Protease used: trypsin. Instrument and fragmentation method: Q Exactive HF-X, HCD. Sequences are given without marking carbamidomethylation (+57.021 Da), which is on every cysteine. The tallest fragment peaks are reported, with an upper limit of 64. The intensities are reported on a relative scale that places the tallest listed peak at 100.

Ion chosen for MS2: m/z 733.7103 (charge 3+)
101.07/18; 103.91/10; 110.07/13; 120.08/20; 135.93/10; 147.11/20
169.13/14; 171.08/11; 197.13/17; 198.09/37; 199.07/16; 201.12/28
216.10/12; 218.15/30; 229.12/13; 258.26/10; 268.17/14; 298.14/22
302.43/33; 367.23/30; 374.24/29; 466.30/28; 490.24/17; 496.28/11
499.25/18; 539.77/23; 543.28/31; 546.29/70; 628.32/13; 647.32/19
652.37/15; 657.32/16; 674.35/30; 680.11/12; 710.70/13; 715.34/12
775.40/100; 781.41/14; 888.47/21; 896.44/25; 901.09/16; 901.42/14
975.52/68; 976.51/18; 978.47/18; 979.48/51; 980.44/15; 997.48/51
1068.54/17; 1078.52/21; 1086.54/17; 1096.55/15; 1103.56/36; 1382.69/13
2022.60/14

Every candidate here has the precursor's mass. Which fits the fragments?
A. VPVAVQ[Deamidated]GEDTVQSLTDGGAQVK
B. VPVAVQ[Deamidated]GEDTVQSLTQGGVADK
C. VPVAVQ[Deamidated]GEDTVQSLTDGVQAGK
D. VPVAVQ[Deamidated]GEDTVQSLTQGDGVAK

D, that is, VPVAVQ[Deamidated]GEDTVQSLTQGDGVAK.

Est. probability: 85%
Could also be: PVVAVQ[Deamidated]GEDTVQSLTQGDGVAK 10%
What each peak is, taking the likeliest candidate: 775.40 = y8, 546.29 = y6, 975.52 = y10, 997.48 = b10, 979.48 = b10-H2O, 198.09 = internal QS-H2O, 1103.56 = y11, 543.28 = y11-H2O^2, 218.15 = y2, 674.35 = y7, 367.23 = b4, 374.24 = y4, 466.30 = b5, 201.12 = y2-NH3, 896.44 = b9, 888.47 = y9, 1078.52 = b11-H2O, 147.11 = y1, 101.07 = immonium Q, 1086.54 = y11-NH3, 197.13 = b2, 657.32 = y7-NH3, 1096.55 = b11, 652.37 = b7, 980.44 = b10-NH3, 781.41 = b8, 268.17 = internal PVA, 169.13 = a2, 229.12 = internal VQ[Deamidated], 216.10 = internal QS, 496.28 = internal PVAVQ[Deamidated]